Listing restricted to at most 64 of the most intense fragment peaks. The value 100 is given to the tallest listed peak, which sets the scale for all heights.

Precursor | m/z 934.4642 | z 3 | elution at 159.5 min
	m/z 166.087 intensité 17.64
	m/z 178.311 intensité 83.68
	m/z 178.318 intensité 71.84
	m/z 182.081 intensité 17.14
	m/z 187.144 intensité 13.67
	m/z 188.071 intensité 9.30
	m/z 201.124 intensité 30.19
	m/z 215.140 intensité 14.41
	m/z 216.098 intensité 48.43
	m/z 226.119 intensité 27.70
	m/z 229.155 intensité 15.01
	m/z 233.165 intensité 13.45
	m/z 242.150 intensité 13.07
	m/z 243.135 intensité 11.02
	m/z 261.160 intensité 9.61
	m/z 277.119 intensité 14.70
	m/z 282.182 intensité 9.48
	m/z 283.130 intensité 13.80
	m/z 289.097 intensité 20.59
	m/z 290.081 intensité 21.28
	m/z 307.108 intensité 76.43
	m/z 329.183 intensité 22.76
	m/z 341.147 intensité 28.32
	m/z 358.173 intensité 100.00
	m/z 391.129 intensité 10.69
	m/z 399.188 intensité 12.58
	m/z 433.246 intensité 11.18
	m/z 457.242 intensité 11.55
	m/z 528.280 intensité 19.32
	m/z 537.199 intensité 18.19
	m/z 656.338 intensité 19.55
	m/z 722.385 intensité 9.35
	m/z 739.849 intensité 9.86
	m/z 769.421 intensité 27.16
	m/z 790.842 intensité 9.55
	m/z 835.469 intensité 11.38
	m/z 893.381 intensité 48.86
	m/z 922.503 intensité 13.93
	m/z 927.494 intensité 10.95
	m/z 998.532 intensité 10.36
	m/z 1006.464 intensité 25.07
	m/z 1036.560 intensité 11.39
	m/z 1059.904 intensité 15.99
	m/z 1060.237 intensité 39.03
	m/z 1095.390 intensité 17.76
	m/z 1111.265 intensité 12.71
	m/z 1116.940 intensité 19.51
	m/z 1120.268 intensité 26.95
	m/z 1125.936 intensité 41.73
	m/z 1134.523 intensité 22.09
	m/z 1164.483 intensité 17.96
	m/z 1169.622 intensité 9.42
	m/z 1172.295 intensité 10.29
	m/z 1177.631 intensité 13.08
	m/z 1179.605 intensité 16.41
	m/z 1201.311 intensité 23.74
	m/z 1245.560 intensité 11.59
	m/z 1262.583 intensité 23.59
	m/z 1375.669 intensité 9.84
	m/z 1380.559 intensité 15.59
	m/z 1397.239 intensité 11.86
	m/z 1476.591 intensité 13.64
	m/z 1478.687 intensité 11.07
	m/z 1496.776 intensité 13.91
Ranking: {"SQIQAQISALEEQLQQIRAETEC(cam)Q": "confident, 99%"}
Calculated mass: 2800.3661 Da; Precursor mass error: +1.7 ppm; Explained intensity: 33%; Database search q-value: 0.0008; Source protein: Keratin, type I cytoskeletal 10 (KRT10, P13645); Location: 405-428; Organism: Homo sapiens; Measured neutral mass: 2800.371 Da; Specificity: one end was not made by the enzyme
Annotated peaks: 307.108 y2, 537.199 y4, 893.381 y7, 1006.464 y8, 1134.523 y9, 1262.583 y10, 1375.669 y11, 216.098 b2, 329.183 b3, 457.242 b4, 528.280 b5, 656.338 b6, 769.421 b7, 927.494 b9, 1169.622 b11, 289.097 y2-H2O, 290.081 y2-NH3, 1245.560 y10-NH3, 391.129 int. TEC(cam)

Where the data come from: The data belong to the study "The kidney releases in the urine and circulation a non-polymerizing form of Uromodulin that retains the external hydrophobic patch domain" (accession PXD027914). The sample was obtained from Homo sapiens. The proteins had been digested by chymotrypsin. Fragmentation technique: HCD.